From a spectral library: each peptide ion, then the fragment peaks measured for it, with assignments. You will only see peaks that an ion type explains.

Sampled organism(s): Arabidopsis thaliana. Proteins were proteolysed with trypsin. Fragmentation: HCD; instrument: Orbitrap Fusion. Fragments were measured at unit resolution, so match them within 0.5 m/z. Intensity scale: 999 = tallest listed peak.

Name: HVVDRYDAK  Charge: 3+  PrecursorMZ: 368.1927
209.16:999 a(2)
218.17:338 y(2)
237.14:401 b(2)
304.27:135 b(5)^2+
336.27:35 b(3)
443.16:285 b(7)^2+
451.23:26 b(4)
767.32:105 y(6)
768.28:40 y(6) iso1
866.42:61 y(7)
885.36:27 b(7)
Assignment confidence: 0.99

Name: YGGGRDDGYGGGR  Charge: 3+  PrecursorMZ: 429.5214
215.12:45 y(2)-NH3
220.99:45 b(2)
272.12:40 y(3)-NH3
289.21:54 y(3)
346.14:167 y(4)
509.38:44 y(5)
533.82:207 y(11)^2+
553.52:101 y(12)-H2O^2+
562.34:999 y(12)^2+
566.42:170 y(6)
567.54:75 y(6) iso1
681.26:97 y(7)
682.20:17 y(7) iso1
778.30:36 b(8)
796.34:87 y(8)
797.23:46 y(8) iso1
Assignment confidence: 0.99

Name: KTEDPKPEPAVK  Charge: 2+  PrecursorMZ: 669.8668
246.14:197 y(2)
414.31:446 y(4)
456.16:72 b(4)-H2O
457.17:105 b(4)-NH3
474.25:614 b(4)
490.86:65 y(9)^2+
596.87:297 b(11)^2+ or y(11)-H2O^2+
606.12:450 y(11)^2+
640.42:410 y(6)
641.23:62 y(6) iso1
661.13:650 precursor-H2O^2+
865.53:999 y(8)
866.44:491 y(8) iso1
925.50:215 b(8)
1093.46:69 b(10)
1210.66:103 y(11)
1211.73:68 y(11) iso1
Assignment confidence: 0.99